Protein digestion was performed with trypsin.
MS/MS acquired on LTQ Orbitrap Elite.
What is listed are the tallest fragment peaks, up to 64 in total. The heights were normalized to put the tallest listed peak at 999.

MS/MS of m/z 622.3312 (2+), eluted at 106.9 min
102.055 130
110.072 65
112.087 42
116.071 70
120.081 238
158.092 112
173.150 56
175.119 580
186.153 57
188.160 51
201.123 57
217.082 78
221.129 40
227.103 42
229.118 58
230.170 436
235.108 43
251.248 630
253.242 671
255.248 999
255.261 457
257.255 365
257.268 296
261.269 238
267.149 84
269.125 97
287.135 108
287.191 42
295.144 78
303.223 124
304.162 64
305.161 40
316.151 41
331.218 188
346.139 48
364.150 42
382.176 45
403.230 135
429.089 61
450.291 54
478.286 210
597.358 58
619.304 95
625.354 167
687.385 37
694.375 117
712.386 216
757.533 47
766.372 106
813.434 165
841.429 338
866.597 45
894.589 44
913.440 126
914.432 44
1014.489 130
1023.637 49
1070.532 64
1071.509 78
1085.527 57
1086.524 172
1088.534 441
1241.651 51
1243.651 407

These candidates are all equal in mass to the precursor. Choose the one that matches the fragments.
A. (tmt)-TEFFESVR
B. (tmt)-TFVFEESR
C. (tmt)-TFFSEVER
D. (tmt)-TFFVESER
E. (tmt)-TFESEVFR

C

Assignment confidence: 99%
Peak labels: immonium E 102.055; immonium R-NH3 112.087; immonium F 120.081; y1-NH3 158.092; y1 175.119; whole tag 230.170; y2-NH3 287.135; a1 303.223; y2 304.162; internal SEV 316.151; b1 331.218; internal FSE-H2O 346.139; internal FSE 364.150; internal FFS 382.176; y3 403.230; a2 450.291; b2 478.286; a3 597.358; y5 619.304; b3 625.354; b4-H2O 694.375; b4 712.386; y6 766.372; a5 813.434; b5 841.429; y7 913.440; prec 1243.651